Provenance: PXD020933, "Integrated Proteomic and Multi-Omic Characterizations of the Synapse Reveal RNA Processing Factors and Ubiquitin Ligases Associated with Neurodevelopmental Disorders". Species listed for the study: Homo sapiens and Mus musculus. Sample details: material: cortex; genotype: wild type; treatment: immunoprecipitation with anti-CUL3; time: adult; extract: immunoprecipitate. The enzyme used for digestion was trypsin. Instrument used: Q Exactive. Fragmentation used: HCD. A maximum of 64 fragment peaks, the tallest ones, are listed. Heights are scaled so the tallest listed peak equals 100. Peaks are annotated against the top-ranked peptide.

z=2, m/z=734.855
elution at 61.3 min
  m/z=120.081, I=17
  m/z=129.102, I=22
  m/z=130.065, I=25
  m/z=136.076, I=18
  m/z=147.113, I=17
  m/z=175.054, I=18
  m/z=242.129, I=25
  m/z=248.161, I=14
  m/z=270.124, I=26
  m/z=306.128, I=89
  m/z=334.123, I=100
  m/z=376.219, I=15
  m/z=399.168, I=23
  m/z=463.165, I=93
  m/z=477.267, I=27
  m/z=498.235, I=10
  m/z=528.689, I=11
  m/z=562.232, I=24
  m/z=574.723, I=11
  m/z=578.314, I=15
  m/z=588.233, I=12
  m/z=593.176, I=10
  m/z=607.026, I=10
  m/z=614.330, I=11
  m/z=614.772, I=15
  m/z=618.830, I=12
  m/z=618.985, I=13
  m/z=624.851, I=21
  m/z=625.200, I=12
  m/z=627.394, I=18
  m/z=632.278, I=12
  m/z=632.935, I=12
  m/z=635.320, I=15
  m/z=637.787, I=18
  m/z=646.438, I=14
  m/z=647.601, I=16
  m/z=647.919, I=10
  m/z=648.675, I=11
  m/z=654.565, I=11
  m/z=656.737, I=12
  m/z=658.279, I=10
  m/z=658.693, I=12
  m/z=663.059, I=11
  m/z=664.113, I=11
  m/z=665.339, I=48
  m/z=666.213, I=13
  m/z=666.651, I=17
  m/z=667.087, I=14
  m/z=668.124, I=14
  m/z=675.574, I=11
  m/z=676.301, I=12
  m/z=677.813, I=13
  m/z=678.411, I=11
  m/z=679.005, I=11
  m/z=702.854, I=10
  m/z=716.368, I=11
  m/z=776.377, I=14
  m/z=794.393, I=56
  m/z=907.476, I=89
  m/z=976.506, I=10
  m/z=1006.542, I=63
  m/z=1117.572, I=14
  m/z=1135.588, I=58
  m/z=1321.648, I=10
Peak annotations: {"147.113": "y1 +K", "248.161": "y2 +T", "376.219": "y3 +Q", "477.267": "y4 +T", "578.314": "y5 +T", "665.339": "y6 +S", "794.393": "y7 +E", "907.476": "y8 +L", "1006.542": "y9 +V", "1135.588": "y10 +E", "1321.648": "y11 +W", "334.123": "b2 +M[Oxidation]W", "463.165": "b3 +E", "562.232": "b4 +V", "129.102": "y1-H2O", "776.377": "y7-H2O", "1117.572": "y10-H2O", "270.124": "b2-CH4SO", "399.168": "b3-CH4SO", "498.235": "b4-CH4SO", "306.128": "a2", "702.854": "p-CH4SO++"}
Ranking:
1) M[Oxidation]WEVLESTTQTK (0.99)
PTMs: oxidation on M1; Molecular formula: C63H101N15O23S; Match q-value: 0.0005; Precursor neutral mass: 1467.695 Da; Residues whose order the peaks leave open: none